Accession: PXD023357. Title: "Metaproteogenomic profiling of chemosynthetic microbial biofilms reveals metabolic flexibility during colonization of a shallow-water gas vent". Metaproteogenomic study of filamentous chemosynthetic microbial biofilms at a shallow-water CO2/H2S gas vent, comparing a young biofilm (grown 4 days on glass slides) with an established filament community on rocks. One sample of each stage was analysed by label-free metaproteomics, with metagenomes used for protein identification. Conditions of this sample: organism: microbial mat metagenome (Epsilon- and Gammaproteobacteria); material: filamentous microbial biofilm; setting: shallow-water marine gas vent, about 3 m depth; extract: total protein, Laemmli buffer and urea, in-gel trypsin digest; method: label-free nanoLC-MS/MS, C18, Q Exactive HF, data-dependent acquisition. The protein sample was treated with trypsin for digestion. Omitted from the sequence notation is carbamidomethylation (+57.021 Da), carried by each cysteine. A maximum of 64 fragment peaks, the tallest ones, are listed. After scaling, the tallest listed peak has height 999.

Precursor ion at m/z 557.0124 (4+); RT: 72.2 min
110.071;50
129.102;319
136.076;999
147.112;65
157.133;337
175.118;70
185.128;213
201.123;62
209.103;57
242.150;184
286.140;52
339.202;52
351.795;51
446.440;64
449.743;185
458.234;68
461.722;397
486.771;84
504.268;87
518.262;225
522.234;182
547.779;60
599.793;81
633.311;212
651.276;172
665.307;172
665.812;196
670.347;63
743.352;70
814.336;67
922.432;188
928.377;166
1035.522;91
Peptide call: AHKGDQIGDIYVNYENNM(+15.99)K - 0.99
Mods: oxidation on M18 | Elemental formula: C95H145N27O33S | Precursor mass error: -0.6 ppm | Backbone bonds with an ion: 9 of 18 | Measured neutral mass: 2224.020 Da
Marked peaks: 147.112 is y1, 522.234 is y4, 651.276 is y5, 814.336 is y6, 928.377 is y7, 209.103 is b2, 922.432 is b9, 461.722 is b9^2+, 1035.522 is b10, 518.262 is b10^2+, 599.793 is b11^2+, 129.102 is y1-H2O, 458.234 is y4-CH4SO, 242.150 is QI internal, 286.140 is IGD internal, 110.071 is imm(H), 136.076 is imm(Y)